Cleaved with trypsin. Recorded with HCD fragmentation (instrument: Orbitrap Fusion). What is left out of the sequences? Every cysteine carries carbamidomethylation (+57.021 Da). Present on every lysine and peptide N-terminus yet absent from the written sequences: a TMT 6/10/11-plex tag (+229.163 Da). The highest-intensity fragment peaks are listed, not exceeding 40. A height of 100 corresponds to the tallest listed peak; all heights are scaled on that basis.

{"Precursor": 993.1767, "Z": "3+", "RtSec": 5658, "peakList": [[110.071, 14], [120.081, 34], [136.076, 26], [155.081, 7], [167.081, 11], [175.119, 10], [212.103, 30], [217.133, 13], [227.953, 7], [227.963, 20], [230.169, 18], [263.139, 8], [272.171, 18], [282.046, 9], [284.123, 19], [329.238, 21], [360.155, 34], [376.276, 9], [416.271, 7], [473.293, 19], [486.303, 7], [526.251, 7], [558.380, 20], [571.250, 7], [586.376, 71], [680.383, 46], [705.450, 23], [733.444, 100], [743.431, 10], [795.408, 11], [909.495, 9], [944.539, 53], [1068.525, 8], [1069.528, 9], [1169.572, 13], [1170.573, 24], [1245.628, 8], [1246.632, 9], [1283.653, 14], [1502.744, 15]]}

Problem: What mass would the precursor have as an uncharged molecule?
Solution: Mass (neutral) 2976.508 Da, computed as (m/z − 1.00728) × 3.

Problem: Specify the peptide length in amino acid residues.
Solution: 25 amino acid residues.

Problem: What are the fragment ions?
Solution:
175.119 → y1 +R
272.171 → y2 +P
486.303 → y4 +TL
680.383 → y6 +GH
795.408 → y7 +D
1068.525 → y9 +CI
1169.572 → y10 +T
1502.744 → y13 +GYL
329.238 → b1 +V
416.271 → b2 +S
473.293 → b3 +G
586.376 → b4 +L
733.444 → b5 +F
944.539 → b7 +PN
526.251 → y9-NH3++
558.380 → a4
705.450 → a5
212.103 → int PN
360.155 → int PFD
571.250 → int PNPFD
110.071 → imm H
120.081 → imm F
136.076 → imm Y
230.169 → intact tag
1069.528 → y9 isotope

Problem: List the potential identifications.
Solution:
#1 VSGLFPNPFDATGYLTCIDGHTLPR	0.99

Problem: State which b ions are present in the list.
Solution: b1, b2, b3, b4, b5 and b7.

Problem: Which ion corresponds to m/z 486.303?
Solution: mz=486.303; ion=y4; description=the last 4 residues (TLPR), charge 1+

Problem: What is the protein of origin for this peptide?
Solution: SD02860p (teq, Q960G6), residues 946 to 970.

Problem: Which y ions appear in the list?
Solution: y1, y2, y4, y6, y7, y9, y10 and y13.